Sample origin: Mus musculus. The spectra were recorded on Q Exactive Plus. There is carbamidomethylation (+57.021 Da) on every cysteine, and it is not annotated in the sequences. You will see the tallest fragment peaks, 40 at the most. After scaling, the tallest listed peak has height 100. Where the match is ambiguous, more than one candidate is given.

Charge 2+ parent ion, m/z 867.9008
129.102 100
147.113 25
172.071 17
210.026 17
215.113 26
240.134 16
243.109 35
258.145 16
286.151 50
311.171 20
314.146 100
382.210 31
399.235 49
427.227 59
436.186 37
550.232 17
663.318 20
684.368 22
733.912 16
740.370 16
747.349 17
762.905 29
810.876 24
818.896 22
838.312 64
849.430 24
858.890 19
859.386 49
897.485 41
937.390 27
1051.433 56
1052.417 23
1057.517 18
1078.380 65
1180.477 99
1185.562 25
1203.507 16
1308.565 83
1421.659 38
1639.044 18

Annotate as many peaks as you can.
129.102,y1-18
147.113,y1
172.071,b3
215.113,a4
243.109,b4
258.145,y2-18
286.151,a5
314.146,b5
399.235,a6
427.227,b6
436.186,y3
550.232,y4
684.368,b8
810.876,y14^2
838.312,y6
858.890,p-18^2
859.386,p-17^2
897.485,b10
937.390,y7
1051.433,y8
1057.517,b11
1180.477,y9
1185.562,b12
1308.565,y10
1421.659,y11

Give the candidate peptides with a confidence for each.
GGGAALKENVCQNCEK, probability 99%